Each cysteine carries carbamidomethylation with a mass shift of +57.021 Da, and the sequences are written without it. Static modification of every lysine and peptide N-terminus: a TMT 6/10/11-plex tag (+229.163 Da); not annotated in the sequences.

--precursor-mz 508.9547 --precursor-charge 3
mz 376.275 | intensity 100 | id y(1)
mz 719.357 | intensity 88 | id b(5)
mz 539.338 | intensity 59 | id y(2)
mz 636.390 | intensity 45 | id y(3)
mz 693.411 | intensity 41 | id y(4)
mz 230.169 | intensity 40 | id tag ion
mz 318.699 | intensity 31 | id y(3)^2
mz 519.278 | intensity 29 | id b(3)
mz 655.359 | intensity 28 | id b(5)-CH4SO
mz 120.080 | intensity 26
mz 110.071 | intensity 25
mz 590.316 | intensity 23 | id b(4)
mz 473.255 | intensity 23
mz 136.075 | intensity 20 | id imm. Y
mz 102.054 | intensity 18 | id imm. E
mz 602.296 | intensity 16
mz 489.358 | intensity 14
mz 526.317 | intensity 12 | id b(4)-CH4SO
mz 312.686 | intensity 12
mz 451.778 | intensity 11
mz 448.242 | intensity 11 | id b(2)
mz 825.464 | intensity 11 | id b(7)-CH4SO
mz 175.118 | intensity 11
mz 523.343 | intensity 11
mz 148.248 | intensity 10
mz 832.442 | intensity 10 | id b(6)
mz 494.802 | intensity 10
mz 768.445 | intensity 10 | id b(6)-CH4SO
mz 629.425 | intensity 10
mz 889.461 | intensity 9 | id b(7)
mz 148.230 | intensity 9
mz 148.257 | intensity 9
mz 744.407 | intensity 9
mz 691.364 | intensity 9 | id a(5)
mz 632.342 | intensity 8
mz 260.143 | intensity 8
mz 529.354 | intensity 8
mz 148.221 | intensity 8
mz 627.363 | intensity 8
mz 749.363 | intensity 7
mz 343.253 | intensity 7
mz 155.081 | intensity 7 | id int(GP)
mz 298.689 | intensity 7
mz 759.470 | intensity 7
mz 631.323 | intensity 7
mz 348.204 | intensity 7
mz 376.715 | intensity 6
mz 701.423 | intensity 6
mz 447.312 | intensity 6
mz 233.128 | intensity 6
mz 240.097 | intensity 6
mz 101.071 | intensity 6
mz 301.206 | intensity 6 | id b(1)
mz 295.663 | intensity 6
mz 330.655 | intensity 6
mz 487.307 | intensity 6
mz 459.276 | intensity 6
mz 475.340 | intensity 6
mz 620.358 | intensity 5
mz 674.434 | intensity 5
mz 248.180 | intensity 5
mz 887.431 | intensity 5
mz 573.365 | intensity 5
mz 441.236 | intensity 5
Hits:
  AM(+15.99)AAELGPYK [0.99]
PTMs: oxidation on M2 | Theoretical neutral mass: 1523.8423 Da | Error: -0.0 ppm | Backbone bonds with an ion: 9 of 9 | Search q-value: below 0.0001 | Stretches of unproven order: none

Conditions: Species of origin: Felis catus. Sample details: material: kidney cortex. For digestion, trypsin was used. The experiment used Orbitrap Fusion Lumos as its mass spectrometer.